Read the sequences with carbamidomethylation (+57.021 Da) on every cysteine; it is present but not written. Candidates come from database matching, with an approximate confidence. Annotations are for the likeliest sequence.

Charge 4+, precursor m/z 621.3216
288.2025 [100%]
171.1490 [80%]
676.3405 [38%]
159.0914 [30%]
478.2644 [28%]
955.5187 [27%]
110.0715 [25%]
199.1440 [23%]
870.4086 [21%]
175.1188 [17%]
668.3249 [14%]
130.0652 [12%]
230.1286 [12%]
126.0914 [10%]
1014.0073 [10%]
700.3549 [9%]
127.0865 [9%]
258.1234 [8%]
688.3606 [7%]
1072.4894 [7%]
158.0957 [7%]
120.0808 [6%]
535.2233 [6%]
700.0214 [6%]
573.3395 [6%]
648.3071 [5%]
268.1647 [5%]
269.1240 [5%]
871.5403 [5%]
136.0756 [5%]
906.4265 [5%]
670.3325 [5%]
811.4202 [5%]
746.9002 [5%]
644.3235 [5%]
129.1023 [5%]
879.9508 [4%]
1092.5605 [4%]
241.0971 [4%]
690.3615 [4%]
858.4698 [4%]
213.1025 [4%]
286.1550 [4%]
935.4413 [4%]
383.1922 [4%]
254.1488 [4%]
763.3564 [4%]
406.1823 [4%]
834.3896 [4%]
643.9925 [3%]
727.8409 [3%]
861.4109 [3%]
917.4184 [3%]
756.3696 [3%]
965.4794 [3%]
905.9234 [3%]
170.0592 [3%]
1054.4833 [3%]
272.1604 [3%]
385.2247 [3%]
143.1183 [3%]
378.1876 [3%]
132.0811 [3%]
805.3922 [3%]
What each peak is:
175.1188: y1
288.2025: y2
573.3395: y5
688.3606: y6
858.4698: y7
955.5187: y8
478.2644: y8^2+
690.3615: y11^2+
746.9002: y12^2+
811.4202: y13^2+
879.9508: y14^2+
965.4794: y16^2+
643.9925: y16^3+
1014.0073: y17^2+
676.3405: y17^3+
700.0214: y18^3+
199.1440: b2
385.2247: b3
171.1490: a2
230.1286: internal WA-CO
258.1234: internal WA
268.1647: internal PK[+42.0106]
269.1240: internal PGN
286.1550: internal VW
383.1922: internal PK[+42.0106]D
406.1823: internal PGNH
535.2233: internal PGNHE
648.3071: internal PGNHEL
668.3249: internal PK[+42.0106]DAVD
110.0715: immonium H
126.0914: immonium K(ac)-NH3
143.1183: immonium K(ac)
159.0914: immonium W
644.3235: y16^3+ isotope
700.3549: y18^3+ isotope
Proposed peptides:
* VVWAPGNHELWTHPK[+42.0106]DAVDLR (confidence 99%)
PTMs: acetylation on K15
Monoisotopic mass: 2481.2553 Da
Mass error: +0.8 ppm
Explained intensity: 78%
Bonds covered: 14 of 20
From protein: Calcineurin-like phosphoesterase domain-containing protein (SCO6672, O88028)
Organism: Streptomyces coelicolor

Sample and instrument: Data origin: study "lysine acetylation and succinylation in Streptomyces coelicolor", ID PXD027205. The sample under study is from Streptomyces coelicolor. Recorded for this sample: strain: M145; material: mycelium cells; medium: TSB with 50 mM glucose; time: log phase, 2 days. The sample was digested using trypsin. Spectra were acquired by HCD fragmentation; the instrument was Q Exactive HF-X.